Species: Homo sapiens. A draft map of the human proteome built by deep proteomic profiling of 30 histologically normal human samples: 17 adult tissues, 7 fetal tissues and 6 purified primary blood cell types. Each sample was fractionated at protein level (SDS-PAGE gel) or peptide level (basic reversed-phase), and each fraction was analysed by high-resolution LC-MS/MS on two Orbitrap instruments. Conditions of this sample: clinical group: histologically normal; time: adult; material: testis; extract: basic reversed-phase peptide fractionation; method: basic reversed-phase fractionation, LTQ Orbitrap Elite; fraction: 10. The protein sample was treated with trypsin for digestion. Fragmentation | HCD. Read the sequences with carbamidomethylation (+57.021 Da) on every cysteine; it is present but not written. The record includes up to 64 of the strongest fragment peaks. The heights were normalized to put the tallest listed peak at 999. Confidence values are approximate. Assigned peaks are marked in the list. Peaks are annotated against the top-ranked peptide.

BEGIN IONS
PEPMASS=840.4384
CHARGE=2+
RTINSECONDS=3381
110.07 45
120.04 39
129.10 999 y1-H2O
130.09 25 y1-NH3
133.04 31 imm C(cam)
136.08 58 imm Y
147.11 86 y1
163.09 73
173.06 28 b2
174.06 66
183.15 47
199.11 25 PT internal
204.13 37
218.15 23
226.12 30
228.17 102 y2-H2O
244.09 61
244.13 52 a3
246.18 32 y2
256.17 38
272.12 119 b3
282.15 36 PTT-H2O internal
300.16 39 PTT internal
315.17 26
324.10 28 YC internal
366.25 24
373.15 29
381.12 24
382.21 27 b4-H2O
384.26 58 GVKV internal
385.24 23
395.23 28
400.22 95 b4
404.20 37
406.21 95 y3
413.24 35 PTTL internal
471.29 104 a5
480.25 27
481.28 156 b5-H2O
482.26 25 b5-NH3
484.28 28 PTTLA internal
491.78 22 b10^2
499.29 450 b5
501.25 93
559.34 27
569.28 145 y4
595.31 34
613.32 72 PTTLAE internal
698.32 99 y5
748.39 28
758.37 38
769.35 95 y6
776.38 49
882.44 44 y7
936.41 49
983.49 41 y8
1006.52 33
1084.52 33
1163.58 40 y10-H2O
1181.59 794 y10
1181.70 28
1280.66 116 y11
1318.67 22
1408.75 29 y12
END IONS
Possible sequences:
* DGVKVPTTLAEYCVK, 99%
Mods: only the fixed ones
Molecular formula: C74H122N18O24S
Calculated monoisotopic mass: 1678.8600 Da
Share of listed intensity explained: 79%
Protein's organism: Homo sapiens
Measured neutral mass: 1678.862 Da